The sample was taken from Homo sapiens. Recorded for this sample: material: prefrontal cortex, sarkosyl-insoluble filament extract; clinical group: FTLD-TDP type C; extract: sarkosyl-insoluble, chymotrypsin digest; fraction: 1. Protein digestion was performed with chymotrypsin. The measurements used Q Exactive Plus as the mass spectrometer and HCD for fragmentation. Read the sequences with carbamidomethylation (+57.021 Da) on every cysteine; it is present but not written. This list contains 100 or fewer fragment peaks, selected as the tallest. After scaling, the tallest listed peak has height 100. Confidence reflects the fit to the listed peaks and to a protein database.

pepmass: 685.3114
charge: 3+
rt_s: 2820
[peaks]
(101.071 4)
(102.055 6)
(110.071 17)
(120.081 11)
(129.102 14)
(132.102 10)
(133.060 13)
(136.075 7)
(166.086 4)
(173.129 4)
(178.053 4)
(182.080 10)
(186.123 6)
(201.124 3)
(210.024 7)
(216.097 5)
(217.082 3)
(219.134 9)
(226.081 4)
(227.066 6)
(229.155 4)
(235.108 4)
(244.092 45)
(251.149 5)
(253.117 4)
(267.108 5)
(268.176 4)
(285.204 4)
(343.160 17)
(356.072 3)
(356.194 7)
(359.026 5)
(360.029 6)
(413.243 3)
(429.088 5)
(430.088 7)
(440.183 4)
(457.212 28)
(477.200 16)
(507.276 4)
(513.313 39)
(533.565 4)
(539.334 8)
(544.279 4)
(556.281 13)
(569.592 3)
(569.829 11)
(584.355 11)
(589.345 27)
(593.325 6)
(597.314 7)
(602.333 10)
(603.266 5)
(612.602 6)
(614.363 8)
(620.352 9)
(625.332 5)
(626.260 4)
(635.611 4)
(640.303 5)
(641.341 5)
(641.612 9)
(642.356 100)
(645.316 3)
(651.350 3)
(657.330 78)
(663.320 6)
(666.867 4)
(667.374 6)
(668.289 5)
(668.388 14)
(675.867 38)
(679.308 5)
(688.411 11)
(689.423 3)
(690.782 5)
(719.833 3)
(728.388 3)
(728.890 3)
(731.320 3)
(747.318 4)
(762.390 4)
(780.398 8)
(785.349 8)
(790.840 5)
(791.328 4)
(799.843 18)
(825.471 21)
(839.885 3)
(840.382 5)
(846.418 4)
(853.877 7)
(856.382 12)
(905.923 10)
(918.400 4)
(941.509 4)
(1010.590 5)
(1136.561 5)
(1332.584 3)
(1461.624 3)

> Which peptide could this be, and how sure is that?
DQVLHEDETTNRMHESL [99%]

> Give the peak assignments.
{"imm. Q": 101.071, "imm. E": 102.055, "imm. H": 110.071, "y1": 132.102, "y2-H2O": 201.124, "a2": 216.097, "y2": 219.134, "b2-H2O": 226.081, "b2-NH3": 227.066, "b2": 244.092, "b3": 343.160, "prec-H2O+++": 679.308, "b12++": 719.833, "y12++": 731.320, "b13++": 785.349, "y13-H2O++": 790.840, "y13-NH3++": 791.328, "y13++": 799.843, "b14++": 853.877, "y14++": 856.382, "y15++": 905.923, "b15++": 918.400, "y11": 1332.584, "y12": 1461.624}

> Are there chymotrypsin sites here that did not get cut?
Missed sites: 1, after L4.